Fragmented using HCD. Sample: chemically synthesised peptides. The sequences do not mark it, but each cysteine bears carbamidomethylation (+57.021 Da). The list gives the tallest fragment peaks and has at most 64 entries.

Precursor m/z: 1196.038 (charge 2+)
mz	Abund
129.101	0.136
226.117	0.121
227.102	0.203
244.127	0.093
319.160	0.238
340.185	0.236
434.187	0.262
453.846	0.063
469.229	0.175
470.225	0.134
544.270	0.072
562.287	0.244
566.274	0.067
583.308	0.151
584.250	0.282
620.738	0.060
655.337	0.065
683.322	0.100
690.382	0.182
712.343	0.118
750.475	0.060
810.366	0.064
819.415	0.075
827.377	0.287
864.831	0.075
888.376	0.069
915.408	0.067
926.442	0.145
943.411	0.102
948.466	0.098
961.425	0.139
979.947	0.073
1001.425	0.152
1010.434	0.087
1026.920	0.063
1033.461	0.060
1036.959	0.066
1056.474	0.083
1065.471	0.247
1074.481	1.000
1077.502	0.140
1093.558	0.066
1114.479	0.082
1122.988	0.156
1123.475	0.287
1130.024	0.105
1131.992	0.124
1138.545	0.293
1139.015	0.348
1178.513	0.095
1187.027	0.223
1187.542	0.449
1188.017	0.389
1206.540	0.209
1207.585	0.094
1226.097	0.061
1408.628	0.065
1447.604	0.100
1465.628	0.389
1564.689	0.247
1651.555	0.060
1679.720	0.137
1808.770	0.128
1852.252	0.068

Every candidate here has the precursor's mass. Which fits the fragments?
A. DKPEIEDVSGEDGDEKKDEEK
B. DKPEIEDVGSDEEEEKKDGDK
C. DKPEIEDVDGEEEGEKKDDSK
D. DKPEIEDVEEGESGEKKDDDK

Answer: B, DKPEIEDVGSDEEEEKKDGDK. Totals of matched b and y ions: 15 for A, 26 for B, 14 for C and 15 for D.

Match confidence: 99%
What each peak is: y1-H2O (129.101); b2-H2O (226.117); b2-NH3 (227.102); b2 (244.127); y3 (319.160); int PEI (340.185); y4 (434.187); int PEIE (469.229); b4 (470.225); y5-H2O (544.270); y5 (562.287); b5-NH3 (566.274); b5 (583.308); int PEIEDV (683.322); y6 (690.382); b6 (712.343); b7-NH3 (810.366); y7 (819.415); b7 (827.377); b16(2+) (915.408); b8 (926.442); y8 (948.466); y17(2+) (961.425); b18(2+) (1036.959); b19-H2O(2+) (1056.474); b19(2+) (1065.471); y19(2+) (1074.481); y9 (1077.502); b20-NH3(2+) (1114.479); b20(2+) (1122.988); y20-NH3(2+) (1130.024); y20(2+) (1138.545); parent-H2O(2+) (1187.027); parent-NH3(2+) (1187.542); y10 (1206.540); y12 (1408.628); y13-H2O (1447.604); y13 (1465.628); y14 (1564.689); y15 (1679.720); y16 (1808.770)